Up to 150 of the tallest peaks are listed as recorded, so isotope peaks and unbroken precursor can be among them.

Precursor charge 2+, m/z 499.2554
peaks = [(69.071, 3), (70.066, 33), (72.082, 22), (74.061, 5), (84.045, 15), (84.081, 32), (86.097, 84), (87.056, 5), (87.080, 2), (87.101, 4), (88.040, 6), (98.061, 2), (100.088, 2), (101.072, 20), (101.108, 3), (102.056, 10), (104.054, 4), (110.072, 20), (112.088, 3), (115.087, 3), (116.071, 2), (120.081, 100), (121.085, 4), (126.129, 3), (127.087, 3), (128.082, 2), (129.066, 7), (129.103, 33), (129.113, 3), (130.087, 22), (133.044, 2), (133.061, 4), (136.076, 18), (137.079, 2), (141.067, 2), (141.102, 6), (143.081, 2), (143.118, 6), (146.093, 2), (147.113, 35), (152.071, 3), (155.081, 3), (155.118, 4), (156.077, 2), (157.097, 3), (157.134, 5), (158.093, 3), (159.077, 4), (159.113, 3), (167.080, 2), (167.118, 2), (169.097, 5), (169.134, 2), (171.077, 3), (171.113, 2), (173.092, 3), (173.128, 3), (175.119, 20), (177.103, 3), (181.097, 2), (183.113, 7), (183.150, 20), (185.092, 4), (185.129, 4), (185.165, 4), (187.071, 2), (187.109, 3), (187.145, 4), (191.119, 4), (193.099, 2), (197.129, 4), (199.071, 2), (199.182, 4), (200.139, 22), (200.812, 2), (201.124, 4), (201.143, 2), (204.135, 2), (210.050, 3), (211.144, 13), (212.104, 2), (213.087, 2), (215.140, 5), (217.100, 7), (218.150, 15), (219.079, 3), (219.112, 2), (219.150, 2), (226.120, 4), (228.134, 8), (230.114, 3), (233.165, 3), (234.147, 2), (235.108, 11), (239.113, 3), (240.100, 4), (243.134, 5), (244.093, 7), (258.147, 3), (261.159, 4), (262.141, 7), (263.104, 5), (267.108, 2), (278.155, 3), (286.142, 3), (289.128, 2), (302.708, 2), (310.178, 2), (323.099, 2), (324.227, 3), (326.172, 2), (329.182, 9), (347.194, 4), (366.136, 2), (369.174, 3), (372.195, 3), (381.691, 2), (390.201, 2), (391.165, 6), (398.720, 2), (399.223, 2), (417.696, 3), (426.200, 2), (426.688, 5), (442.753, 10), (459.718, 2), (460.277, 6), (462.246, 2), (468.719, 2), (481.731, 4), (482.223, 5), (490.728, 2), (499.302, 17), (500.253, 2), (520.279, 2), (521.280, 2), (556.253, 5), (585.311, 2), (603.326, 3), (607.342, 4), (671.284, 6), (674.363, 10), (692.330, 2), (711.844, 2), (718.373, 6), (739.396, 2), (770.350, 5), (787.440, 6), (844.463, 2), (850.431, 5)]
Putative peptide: FDQFLEAK
Match confidence: confident
Could also be: none
Chemical formula: C47H68N10O14
Protein match: RRM domain-containing protein (rbd-1, Q9XU67)
Protein positions: 132-139
Taxon: Caenorhabditis elegans
Measured neutral mass: 996.496 Da
Peak assignments: 147.113 y1; 218.150 y2; 347.194 y3; 460.277 y4; 607.342 y5; 850.431 y7; 263.104 b2; 391.165 b3; 129.103 y1-H2O; 130.087 y1-NH3; 200.139 y2-H2O; 201.124 y2-NH3; 329.182 y3-H2O; 718.373 y6-NH3; 235.108 a2; 372.195 FLE-H2O internal; 390.201 FLE internal; 84.045 imm E-H2O; 84.081 imm K-NH3; 86.097 imm L/I; 88.040 imm D; 101.072 imm Q; 101.108 imm K; 102.056 imm E; 120.081 imm F; 87.101 imm L/I M+1; 121.085 imm F M+1; 201.143 y2-H2O M+1

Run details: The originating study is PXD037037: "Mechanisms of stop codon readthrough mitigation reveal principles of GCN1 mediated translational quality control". The study covers Caenorhabditis elegans and Homo sapiens. The protein sample was treated with trypsin for digestion. Setup: Q Exactive HF, HCD.